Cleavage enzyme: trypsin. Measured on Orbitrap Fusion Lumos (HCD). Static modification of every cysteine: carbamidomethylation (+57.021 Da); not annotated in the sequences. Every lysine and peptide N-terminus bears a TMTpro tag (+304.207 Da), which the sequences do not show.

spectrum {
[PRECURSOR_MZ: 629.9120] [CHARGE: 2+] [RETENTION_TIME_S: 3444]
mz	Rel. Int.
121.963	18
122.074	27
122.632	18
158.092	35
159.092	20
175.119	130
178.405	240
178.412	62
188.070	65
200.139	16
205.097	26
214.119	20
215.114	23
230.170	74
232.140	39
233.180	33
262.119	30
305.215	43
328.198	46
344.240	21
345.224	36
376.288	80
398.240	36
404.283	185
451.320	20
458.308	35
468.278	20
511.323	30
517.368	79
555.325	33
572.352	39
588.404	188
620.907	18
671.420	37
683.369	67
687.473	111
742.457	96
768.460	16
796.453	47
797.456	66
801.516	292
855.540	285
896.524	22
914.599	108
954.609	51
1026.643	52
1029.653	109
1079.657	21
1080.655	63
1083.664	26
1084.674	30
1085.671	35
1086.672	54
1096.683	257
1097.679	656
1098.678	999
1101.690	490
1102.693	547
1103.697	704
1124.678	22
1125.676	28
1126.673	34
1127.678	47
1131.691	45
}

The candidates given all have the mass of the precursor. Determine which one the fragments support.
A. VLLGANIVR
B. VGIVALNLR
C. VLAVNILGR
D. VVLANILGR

Option C.

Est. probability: 99%
Assigned peaks:
158.092	y(1)-NH3
175.119	y(1)
215.114	y(2)-NH3
232.140	y(2)
305.215	intact tag
328.198	y(3)-NH3
345.224	y(3)
376.288	a(1)
398.240	internal-LAVN
404.283	b(1)
458.308	y(4)
517.368	b(2)
555.325	y(5)-NH3
572.352	y(5)
588.404	b(3)
620.907	parent-H2O^2+
671.420	y(6)
687.473	b(4)
742.457	y(7)
801.516	b(5)
855.540	y(8)
914.599	b(6)